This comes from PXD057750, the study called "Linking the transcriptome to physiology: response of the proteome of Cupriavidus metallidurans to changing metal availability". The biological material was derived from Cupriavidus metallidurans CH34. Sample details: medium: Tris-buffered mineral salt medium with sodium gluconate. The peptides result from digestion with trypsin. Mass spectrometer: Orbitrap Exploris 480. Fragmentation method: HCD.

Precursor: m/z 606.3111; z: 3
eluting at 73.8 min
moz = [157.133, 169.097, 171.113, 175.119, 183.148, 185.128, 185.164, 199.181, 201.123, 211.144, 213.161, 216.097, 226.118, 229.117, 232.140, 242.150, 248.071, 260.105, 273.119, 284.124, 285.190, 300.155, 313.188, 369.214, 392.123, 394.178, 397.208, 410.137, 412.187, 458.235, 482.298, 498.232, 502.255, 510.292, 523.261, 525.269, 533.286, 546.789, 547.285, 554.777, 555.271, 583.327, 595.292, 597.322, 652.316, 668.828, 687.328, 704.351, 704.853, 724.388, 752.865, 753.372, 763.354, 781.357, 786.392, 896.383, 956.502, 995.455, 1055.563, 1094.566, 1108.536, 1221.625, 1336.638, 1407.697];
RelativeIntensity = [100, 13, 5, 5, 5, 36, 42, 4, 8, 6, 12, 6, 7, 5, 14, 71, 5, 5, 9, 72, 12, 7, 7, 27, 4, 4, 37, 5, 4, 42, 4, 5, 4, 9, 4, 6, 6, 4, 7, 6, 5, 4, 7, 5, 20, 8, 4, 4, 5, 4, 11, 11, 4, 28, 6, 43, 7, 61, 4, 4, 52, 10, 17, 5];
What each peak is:
- y1, 175.119
- y2, 232.140
- y4, 458.235
- y5, 595.292
- y6, 652.316
- y7, 781.357
- y8, 896.383
- y9, 995.455
- y9²⁺, 498.232
- y10, 1108.536
- y10²⁺, 554.777
- y11, 1221.625
- y12, 1336.638
- y12²⁺, 668.828
- y13, 1407.697
- y13²⁺, 704.351
- y14²⁺, 752.865
- b2, 185.128
- b3, 242.150
- b4, 313.188
- y7-H2O, 763.354
- a2, 157.133
- a4, 285.190
- internal AP, 169.097
- internal IG, 171.113
- internal IV-CO, 185.164
- internal DI-CO, 201.123
- internal IV, 213.161
- internal GAP, 226.118
- internal DI, 229.117
- internal PAD, 284.124
- internal ADI, 300.155
- internal PADI, 397.208
- internal PADII, 510.292
- y13²⁺+i, 704.853
- y14²⁺+i, 753.372
Hits: {"AIGAPADIIVDEGHPEGR": "99%"}
PTMs: none | Formula: C78H125N23O27 | Calculated monoisotopic mass: 1815.9115 Da | Error: -0.0 ppm | Matched intensity: 83% | Bonds covered: 15 of 17 | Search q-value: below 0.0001